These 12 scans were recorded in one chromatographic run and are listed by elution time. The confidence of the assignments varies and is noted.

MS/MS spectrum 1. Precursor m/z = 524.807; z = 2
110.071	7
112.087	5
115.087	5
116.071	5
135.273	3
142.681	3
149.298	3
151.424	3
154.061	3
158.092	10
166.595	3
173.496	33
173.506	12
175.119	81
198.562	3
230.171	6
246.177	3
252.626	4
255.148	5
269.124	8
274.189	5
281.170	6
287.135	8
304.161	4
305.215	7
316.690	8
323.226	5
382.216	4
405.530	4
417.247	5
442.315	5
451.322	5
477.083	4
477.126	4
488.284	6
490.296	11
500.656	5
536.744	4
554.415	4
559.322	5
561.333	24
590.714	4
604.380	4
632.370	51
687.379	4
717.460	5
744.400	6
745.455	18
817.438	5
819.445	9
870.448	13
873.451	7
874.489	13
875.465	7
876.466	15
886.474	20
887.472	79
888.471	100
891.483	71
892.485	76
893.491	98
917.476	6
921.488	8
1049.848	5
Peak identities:
* 175.119 = y1
* 304.161 = y2
* 417.247 = y3
* 488.284 = y4
* 559.322 = y5
* 687.379 = y6
* 490.296 = b2
* 561.333 = b3
* 632.370 = b4
* 745.455 = b5
* 874.489 = b6
* 158.092 = y1-NH3
* 287.135 = y2-NH3
* 604.380 = a4
* 717.460 = a5
* 112.087 = imm R-NH3
* 305.215 = whole tag
Candidate: [TMTpro]-GQAALER (confident)
Elemental formula: C38[13C]7H78N12[15N]2O14 | Matched intensity: 27% | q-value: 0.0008 | Order not shown by the fragments: none

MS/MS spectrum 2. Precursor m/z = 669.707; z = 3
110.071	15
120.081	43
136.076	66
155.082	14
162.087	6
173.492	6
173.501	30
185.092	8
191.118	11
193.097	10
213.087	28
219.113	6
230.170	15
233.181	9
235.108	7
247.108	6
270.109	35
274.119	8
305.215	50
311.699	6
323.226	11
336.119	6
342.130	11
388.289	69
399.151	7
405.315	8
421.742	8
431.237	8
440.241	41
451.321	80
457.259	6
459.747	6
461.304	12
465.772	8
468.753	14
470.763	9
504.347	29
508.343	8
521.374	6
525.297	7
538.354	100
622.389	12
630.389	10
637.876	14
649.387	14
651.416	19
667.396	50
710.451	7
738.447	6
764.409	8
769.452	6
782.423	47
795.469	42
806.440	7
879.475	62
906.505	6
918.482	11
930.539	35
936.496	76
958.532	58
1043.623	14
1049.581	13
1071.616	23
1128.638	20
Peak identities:
* 451.321 = y1
* 538.354 = y2
* 667.396 = y3
* 782.423 = y4
* 879.475 = y5
* 440.241 = y5(2+)
* 936.496 = y6
* 468.753 = y6(2+)
* 1049.581 = y7
* 525.297 = y7(2+)
* 504.347 = b2
* 651.416 = b3
* 738.447 = b4
* 795.469 = b5
* 958.532 = b6
* 1071.616 = b7
* 1128.638 = b8
* 649.387 = y3-H2O
* 764.409 = y4-H2O
* 431.237 = y5-H2O(2+)
* 918.482 = y6-H2O
* 459.747 = y6-H2O(2+)
* 470.763 = b6-H2O(2+)
* 405.315 = a1
* 710.451 = a4
* 930.539 = a6
* 1043.623 = a7
* 155.082 = internal GP
* 185.092 = internal PD-CO
* 191.118 = internal AF-CO
* 213.087 = internal PD
* 219.113 = internal AF
* 235.108 = internal FS
* 270.109 = internal GPD
* 342.130 = internal PDE
* 399.151 = internal GPDE
* 120.081 = imm F
* 136.076 = imm Y
* 305.215 = whole tag
Candidate: K[TMTpro]AFSGYLGPDESK[TMTpro] (fairly confident)
Elemental formula: C79[13C]14H145N17[15N]4O27 | Matched intensity: 78% | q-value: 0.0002 | Order not shown by the fragments: K1-A2

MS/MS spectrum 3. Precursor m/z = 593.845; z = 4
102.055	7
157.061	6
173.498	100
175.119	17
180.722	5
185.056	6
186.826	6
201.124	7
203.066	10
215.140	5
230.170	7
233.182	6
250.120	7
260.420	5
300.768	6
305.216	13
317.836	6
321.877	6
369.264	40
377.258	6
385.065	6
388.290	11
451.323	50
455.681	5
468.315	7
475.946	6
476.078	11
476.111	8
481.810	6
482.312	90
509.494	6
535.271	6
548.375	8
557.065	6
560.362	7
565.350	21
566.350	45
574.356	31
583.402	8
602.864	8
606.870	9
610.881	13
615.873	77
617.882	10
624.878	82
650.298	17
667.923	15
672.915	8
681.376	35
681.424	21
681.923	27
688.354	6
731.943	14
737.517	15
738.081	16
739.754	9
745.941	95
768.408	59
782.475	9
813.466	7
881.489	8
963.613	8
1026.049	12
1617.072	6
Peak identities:
* 451.323 = y1
* 566.350 = y2
* 681.376 = y3
* 768.408 = y4
* 881.489 = y5
* 737.517 = b1
* 369.264 = b1(2+)
* 963.613 = b3
* 482.312 = b3(2+)
* 574.356 = b5(2+)
* 624.878 = b6(2+)
* 681.424 = b7(2+)
* 745.941 = b8(2+)
* 565.350 = b5-H2O(2+)
* 615.873 = b6-H2O(2+)
* 185.056 = internal SD-H2O
* 201.124 = internal IS
* 203.066 = internal SD
* 215.140 = internal TL
* 102.055 = imm E
* 305.216 = whole tag
* 681.923 = b7(2+)+i
Candidate: [TMTpro]-K[TMTpro]PEPSTLEISDDK[TMTpro] with an M+1 precursor (confident)
Elemental formula: C86[13C]21H178N18[15N]6O34 | Matched intensity: 63% | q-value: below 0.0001 | Order not shown by the fragments: P2-E3, P4-S5

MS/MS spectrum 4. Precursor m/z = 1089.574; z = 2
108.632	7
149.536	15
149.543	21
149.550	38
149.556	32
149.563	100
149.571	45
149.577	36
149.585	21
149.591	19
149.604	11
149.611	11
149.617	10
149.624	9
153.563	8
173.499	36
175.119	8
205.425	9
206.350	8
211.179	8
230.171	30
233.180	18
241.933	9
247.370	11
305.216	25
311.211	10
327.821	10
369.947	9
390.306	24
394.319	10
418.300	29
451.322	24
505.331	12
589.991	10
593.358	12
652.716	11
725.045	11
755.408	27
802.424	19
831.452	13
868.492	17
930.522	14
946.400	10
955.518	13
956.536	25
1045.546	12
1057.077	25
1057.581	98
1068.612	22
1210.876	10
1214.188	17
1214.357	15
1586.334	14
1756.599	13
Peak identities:
* 451.322 = y1
* 755.408 = y4
* 868.492 = y5
* 955.518 = y6
* 1068.612 = y7
* 418.300 = b1
* 505.331 = b2
* 831.452 = b5-CH4SO
* 930.522 = b6-CH4SO
* 1045.546 = b7-CH4SO
* 390.306 = a1
* 1057.077 = precursor-CH4SO(2+)
* 305.216 = whole tag
* 1057.581 = precursor-CH4SO(2+)+i
Candidate: [TMTpro]-ISM[Oxidation]QDVDLSLGSC[Carbamidomethyl]K[TMTpro] with an M+1 precursor (confident)
Elemental formula: C79[13C]14H159N19[15N]4O31S2 | Matched intensity: 33% | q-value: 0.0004 | Order not shown by the fragments: M3-D7, G11-C13

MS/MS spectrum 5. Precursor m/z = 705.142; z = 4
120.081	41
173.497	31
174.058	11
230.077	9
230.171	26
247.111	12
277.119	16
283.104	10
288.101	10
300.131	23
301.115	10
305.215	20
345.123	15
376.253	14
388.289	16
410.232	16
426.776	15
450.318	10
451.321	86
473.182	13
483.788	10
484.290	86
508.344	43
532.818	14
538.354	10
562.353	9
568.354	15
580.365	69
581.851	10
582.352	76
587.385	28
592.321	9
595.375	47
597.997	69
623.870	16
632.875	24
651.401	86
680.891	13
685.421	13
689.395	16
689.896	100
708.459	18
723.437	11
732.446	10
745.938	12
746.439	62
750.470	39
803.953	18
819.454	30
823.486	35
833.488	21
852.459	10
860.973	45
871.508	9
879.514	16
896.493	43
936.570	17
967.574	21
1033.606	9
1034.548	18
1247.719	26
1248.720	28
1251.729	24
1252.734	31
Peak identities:
* 451.321 = y1
* 580.365 = y2
* 651.401 = y3
* 750.470 = y4
* 879.514 = y5
* 426.776 = b2(2+)
* 967.574 = b3
* 484.290 = b3(2+)
* 532.818 = b4(2+)
* 582.352 = b5(2+)
* 632.875 = b6(2+)
* 689.896 = b7(2+)
* 746.439 = b8(2+)
* 803.953 = b9(2+)
* 860.973 = b10(2+)
* 896.493 = b11(2+)
* 1034.548 = b13(2+)
* 562.353 = y2-H2O
* 1247.719 = b6-NH3
* 623.870 = b6-H2O(2+)
* 680.891 = b7-H2O(2+)
* 852.459 = b10-NH3(2+)
* 230.077 = internal N[Deamidated]N
* 277.119 = internal FE
* 301.115 = internal N[Deamidated]NA
* 120.081 = imm F
* 305.215 = whole tag
* 1248.720 = b6-NH3+i
Candidate: [TMTpro]-K[TMTpro]DDPVTNLN[Deamidated]NAFEVAEK[TMTpro] (fairly confident); or [TMTpro]-K[TMTpro]DDPVTNLNN[Deamidated]AFEVAEK[TMTpro] (doubtful)
These differ only in where the modification sits.
Elemental formula: C106[13C]21H204N24[15N]6O40 | Matched intensity: 59% | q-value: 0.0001 | Order not shown by the fragments: K1-D2

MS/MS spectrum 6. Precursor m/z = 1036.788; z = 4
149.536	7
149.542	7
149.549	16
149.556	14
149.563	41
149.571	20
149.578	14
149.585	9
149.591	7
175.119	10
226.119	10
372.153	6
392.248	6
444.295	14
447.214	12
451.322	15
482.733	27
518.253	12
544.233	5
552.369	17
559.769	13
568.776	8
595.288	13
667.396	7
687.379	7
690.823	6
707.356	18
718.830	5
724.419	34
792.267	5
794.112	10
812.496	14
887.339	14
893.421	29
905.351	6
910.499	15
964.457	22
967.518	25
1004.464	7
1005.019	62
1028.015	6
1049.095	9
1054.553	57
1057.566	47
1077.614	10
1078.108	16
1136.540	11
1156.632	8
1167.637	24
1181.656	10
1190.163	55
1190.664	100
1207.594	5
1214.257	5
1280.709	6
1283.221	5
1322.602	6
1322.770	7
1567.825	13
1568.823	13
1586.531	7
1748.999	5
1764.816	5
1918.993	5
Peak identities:
* 175.119 = y1
* 1057.566 = y10
* 1156.632 = y11
* 1567.825 = y14
* 1049.095 = y16(2+)
* 1077.614 = y17(2+)
* 1190.163 = y20(2+)
* 1283.221 = y22(2+)
* 392.248 = b1
* 707.356 = b4
* 893.421 = b6
* 964.457 = b7
* 1136.540 = b9
* 1322.602 = b11
* 1764.816 = b17
* 1181.656 = y20-NH3(2+)
* 226.119 = internal PGA
* 812.496 = internal PGAGPK[TMTpro]
* 1078.108 = y17(2+)+i
* 1190.664 = y20(2+)+i
* 1568.823 = y14+i
Candidate: [TMTpro]-SEGEGEAATADGGAASVPGAGPK[TMTpro]PWQVPASASEVQIR with an M+1 precursor (fairly confident)
Elemental formula: C166[13C]14H286N46[15N]4O61 | Matched intensity: 41% | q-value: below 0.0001 | Order not shown by the fragments: E2-E4, G5-E6, A8-T9, A10-D11, G12-A15, S16-V17, P18-A20, P22-K23, P24-Q26, P28-I36

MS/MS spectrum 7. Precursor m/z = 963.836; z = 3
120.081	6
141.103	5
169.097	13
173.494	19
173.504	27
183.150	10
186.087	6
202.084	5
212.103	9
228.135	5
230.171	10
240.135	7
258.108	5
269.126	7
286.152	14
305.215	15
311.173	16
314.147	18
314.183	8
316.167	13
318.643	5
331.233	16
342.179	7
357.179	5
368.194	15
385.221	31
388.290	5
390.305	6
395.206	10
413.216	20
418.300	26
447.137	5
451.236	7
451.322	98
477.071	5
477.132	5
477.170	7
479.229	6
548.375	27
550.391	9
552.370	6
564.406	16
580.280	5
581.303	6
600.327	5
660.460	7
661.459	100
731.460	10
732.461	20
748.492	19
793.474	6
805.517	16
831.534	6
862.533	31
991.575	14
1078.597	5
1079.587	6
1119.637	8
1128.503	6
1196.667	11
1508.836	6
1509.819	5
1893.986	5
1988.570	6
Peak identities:
* 451.322 = y1
* 564.406 = y2
* 661.459 = y3
* 331.233 = y3(2+)
* 748.492 = y4
* 805.517 = y5
* 862.533 = y6
* 991.575 = y7
* 1119.637 = y8
* 186.087 = b3
* 314.147 = b5
* 413.216 = b6
* 581.303 = b8
* 731.460 = y4-NH3
* 395.206 = b6-H2O
* 286.152 = a5
* 385.221 = a6
* 141.103 = internal PA-CO
* 169.097 = internal PA
* 202.084 = internal GGS
* 228.135 = internal VQ
* 258.108 = internal QE
* 316.167 = internal PAF
* 357.179 = internal VQE
* 479.229 = internal PAFY
* 580.280 = internal PAFYT
* 120.081 = imm F
* 305.215 = whole tag
Candidate: AGGAGVPAFYTSTGYGTLVQEGGSPIK[TMTpro] (fairly confident)
Elemental formula: C124[13C]7H202N30[15N]2O41 | Matched intensity: 60% | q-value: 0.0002 | Order not shown by the fragments: A1-G3, A4-G5, P7-A8, F9-V19

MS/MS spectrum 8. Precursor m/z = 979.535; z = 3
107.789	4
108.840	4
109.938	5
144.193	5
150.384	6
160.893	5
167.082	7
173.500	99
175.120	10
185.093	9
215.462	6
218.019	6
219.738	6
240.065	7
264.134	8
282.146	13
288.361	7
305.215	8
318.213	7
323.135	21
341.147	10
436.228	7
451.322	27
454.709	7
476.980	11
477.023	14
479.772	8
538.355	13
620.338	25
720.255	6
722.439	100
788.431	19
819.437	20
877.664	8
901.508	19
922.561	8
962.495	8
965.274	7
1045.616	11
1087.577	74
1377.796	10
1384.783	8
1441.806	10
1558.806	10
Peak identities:
* 451.322 = y1
* 538.355 = y2
* 722.439 = y4
* 922.561 = y6
* 1377.796 = y11
* 620.338 = b2
* 788.431 = b4
* 901.508 = b5
* 1087.577 = b7
* 1558.806 = b12
* 167.082 = internal PS-H2O
* 185.093 = internal PS
* 305.215 = whole tag
Candidate: [TMTpro]-WEPALGEPSSSIPTTVGSLPSSK[TMTpro] with an M+1 precursor (fairly confident)
Elemental formula: C119[13C]14H213N27[15N]4O42 | Matched intensity: 48% | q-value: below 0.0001 | Order not shown by the fragments: W1-E2, P3-A4, G6-E7, P8-I12, P13-G17, S18-L19, P20-S21

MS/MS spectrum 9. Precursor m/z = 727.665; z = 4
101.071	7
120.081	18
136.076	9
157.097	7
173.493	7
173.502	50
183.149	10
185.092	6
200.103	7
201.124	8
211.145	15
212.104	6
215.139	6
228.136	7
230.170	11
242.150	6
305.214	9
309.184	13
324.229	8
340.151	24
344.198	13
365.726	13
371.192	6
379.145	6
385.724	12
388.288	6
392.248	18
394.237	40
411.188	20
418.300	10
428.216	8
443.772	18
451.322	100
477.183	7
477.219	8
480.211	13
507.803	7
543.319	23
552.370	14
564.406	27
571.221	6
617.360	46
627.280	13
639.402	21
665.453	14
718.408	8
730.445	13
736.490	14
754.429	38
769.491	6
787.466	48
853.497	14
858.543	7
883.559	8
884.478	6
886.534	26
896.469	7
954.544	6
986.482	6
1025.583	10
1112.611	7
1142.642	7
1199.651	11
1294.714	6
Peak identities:
* 451.322 = y1
* 552.370 = y2
* 639.402 = y3
* 754.429 = y4
* 853.497 = y5
* 954.544 = y6
* 1025.583 = y7
* 1112.611 = y8
* 1199.651 = y9
* 392.248 = b1
* 617.360 = b3
* 730.445 = b4
* 787.466 = b5
* 886.534 = b6
* 1294.714 = y10-H2O
* 858.543 = a6
* 157.097 = internal GV
* 183.149 = internal PI-CO
* 200.103 = internal QA
* 201.124 = internal LS
* 211.145 = internal PI
* 228.136 = internal VQ
* 242.150 = internal QL
* 324.229 = internal PIL
* 371.192 = internal AGLE
* 101.071 = imm Q
* 305.214 = whole tag
Candidate: [TMTpro]-SPQLGVQAGLEPILSSATVDSTK[TMTpro] with an M+1 precursor (confident)
Elemental formula: C115[13C]14H218N28[15N]4O42 | Matched intensity: 50% | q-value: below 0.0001 | Order not shown by the fragments: P2-Q3, Q7-L14

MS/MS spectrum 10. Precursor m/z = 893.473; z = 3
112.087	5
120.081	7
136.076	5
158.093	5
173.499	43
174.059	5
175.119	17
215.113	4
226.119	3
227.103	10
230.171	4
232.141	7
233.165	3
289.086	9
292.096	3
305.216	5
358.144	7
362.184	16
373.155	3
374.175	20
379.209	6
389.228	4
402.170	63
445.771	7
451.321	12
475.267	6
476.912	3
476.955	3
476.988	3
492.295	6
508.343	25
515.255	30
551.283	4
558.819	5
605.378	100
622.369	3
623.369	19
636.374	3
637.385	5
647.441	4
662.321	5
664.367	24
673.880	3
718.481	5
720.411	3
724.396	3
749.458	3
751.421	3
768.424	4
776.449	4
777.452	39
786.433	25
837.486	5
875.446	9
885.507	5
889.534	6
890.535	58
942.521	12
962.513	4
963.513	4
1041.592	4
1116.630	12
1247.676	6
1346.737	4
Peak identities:
* 451.321 = y1
* 508.343 = y2
* 623.369 = y3
* 786.433 = y4
* 885.507 = y5
* 942.521 = y6
* 1041.592 = y7
* 551.283 = b2
* 664.367 = b3
* 777.452 = b4
* 890.535 = b5
* 1116.630 = b7
* 1247.676 = b8
* 1346.737 = b9
* 768.424 = y4-H2O
* 636.374 = a3
* 749.458 = a4
* 292.096 = internal GSM[Oxidation]
* 358.144 = internal PEM
* 136.076 = imm Y
* 305.216 = whole tag
Candidate: [TMTpro]-DMIILPEMVGSM[Oxidation]VGVYN[Deamidated]GK[TMTpro] (confident)
Elemental formula: C106[13C]14H198N22[15N]4O35S3 | Matched intensity: 38% | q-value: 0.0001 | Order not shown by the fragments: D1-M2, P6-E7, G10-M12

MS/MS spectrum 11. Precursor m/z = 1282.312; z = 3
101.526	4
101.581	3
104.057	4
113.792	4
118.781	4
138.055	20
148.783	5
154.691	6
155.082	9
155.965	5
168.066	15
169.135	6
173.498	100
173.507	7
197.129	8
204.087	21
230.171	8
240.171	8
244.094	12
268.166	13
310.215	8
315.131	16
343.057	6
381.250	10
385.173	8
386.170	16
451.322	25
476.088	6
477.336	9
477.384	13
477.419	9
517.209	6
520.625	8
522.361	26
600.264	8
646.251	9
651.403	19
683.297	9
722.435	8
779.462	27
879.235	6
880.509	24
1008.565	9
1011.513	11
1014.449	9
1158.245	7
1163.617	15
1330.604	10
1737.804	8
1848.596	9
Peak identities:
* 451.322 = y1
* 522.361 = y2
* 651.403 = y3
* 722.435 = y4
* 779.462 = y5
* 880.509 = y6
* 1008.565 = y7
* 1011.513 = y16(2+)
* 244.094 = b2
* 315.131 = b3
* 386.170 = b4
* 517.209 = b5
* 1330.604 = b14
* 268.166 = internal IPG
* 310.215 = internal LPV
* 381.250 = internal PVIA
* 385.173 = internal PTAD
Candidate: NEAAMPTADAGSTLPVIAIPGIMEDELEQTGAEAK[TMTpro] (fairly confident)
Elemental formula: C158[13C]7H271N39[15N]2O59S2 | Matched intensity: 40% | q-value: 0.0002 | Order not shown by the fragments: N1-E2, P6-L14, P15-I19, P20-E28

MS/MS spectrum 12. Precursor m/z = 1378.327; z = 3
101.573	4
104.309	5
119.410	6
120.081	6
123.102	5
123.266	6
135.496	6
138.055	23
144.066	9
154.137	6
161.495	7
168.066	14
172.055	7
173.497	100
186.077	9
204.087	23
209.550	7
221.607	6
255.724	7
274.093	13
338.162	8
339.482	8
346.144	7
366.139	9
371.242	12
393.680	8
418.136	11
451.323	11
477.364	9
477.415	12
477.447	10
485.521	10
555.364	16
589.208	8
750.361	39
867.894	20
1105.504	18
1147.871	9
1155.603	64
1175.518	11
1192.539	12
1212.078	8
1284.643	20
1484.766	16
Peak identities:
* 371.242 = y3
* 555.364 = y5
* 1155.603 = y11
* 1284.643 = y12
* 1484.766 = y14
* 750.361 = b5
* 1105.504 = b8
* 1192.539 = b9
Candidate: [TMTpro]-GGSEDPEESWENLVSDEDLAALSLEPTSAEDLAPVR with an M+1 precursor (tentative)

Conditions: The sample was sourced from Mus musculus. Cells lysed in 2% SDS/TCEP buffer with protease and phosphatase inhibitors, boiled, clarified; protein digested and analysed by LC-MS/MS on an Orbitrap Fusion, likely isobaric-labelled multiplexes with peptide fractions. Digestion was done with trypsin. Tandem mass spectra were obtained on Orbitrap Fusion by means of HCD fragmentation.